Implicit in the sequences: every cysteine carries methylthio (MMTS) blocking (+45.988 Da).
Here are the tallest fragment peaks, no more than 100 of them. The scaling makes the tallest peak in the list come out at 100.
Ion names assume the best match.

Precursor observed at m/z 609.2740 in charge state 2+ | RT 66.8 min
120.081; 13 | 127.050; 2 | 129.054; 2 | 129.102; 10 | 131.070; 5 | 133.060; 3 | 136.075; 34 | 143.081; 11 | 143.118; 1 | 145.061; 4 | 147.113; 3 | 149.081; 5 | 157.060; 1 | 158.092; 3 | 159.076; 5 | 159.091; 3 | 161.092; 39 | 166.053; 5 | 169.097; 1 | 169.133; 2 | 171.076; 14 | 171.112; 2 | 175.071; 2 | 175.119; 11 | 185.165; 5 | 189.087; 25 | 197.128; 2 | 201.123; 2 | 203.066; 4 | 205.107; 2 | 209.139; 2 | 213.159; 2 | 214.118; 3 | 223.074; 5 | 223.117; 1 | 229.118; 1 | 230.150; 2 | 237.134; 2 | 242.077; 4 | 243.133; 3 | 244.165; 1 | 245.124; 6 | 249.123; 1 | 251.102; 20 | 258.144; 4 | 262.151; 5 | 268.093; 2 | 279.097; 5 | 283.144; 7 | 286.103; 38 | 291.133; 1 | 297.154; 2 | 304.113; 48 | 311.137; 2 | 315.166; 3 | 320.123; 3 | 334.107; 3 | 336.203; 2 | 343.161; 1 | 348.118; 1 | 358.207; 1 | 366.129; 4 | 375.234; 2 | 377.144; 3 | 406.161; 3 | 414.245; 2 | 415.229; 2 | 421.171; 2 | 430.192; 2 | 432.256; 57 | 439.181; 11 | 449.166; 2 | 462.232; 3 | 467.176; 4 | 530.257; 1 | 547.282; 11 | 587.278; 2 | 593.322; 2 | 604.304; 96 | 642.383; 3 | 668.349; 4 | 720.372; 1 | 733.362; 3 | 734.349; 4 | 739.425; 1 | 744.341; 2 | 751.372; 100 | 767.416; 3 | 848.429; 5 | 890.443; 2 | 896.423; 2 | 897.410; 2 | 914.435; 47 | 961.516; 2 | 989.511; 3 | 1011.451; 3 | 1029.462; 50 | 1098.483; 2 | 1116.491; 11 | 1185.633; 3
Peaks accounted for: 120.081 is imm(F) | 136.075 is imm(Y) | 143.118 is internal GL-CO | 158.092 is y1-NH3 | 161.092 is a2 | 171.076 is b2-H2O | 171.112 is internal GL | 175.071 is internal SD-CO | 175.119 is y1 | 189.087 is b2 | 201.123 is internal LS | 203.066 is internal SD | 245.124 is y2-NH3 | 251.102 is internal DY-CO | 258.144 is internal GLS | 262.151 is y2 | 279.097 is internal DY | 283.144 is internal YF-CO | 286.103 is b3-H2O | 304.113 is b3 | 311.137 is internal YF | 320.123 is internal FGD | 343.161 is internal GDGL | 348.118 is internal SDY-H2O | 358.207 is y3-NH3 | 366.129 is internal SDY | 375.234 is y3 | 377.144 is internal FGDG | 414.245 is y4-H2O | 415.229 is y4-NH3 | 432.256 is y4 | 439.181 is a4 | 449.166 is b4-H2O | 467.176 is b4 | 530.257 is y5-NH3 | 547.282 is y5 | 587.278 is y6-NH3 | 604.304 is y6 | 733.362 is y7-H2O | 734.349 is y7-NH3 | 751.372 is y7 | 896.423 is y8-H2O | 897.410 is y8-NH3 | 914.435 is y8 | 1011.451 is y9-H2O | 1029.462 is y9 | 1098.483 is y10-H2O | 1116.491 is y10
Sequence: TSDYFGDGLSR, 0.99
Theoretical neutral mass: 1216.5360 Da; Error: -2.1 ppm; Intensity explained: 83%; Bond coverage: 10 of 10; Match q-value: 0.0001; Observed mass: 1216.533 Da; Order not shown by the fragments: none

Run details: Sample organism: Marchantia polymorpha. Proteolysis: trypsin. The spectra come from Orbitrap Exploris 480, and fragmentation was by HCD.